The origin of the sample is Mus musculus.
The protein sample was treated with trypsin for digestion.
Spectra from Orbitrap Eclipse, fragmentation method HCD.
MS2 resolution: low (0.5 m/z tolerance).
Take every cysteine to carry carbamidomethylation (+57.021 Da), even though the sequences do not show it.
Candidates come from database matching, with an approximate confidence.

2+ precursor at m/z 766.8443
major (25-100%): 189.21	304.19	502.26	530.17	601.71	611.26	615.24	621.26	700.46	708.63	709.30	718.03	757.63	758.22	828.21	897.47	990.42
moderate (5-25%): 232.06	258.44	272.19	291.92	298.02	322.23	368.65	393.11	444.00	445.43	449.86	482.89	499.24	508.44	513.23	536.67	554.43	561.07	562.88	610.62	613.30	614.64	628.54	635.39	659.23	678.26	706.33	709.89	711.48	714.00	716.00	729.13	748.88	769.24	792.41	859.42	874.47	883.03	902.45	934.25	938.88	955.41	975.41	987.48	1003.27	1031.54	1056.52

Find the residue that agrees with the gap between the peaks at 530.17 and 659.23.
Observed 129.06, residue mass 129.04, matched to glutamate (E).

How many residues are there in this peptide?
Residues: 13.

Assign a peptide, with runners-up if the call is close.
DRTEATAEEPEER
Estimated confidence: 98%

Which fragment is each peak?
272.19 (b2+), 304.19 (y2+), 502.26 (b4+), 513.23 (y4-NH3+), 530.17 (y4+), 615.24 (b11++), 659.23 (y5+), 700.46 (y12-H2O++), 709.30 (y12++), 757.63 (p-H2O++), 859.42 (y7+), 874.47 (b8+), 1031.54 (y9+)

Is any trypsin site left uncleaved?
Yes, 1; the enzyme did not cut after R2.

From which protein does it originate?
Nuclear receptor corepressor 1 (Ncor1, Q60974), residues 552 to 564.

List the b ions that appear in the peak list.
b2, b4, b8 and b11.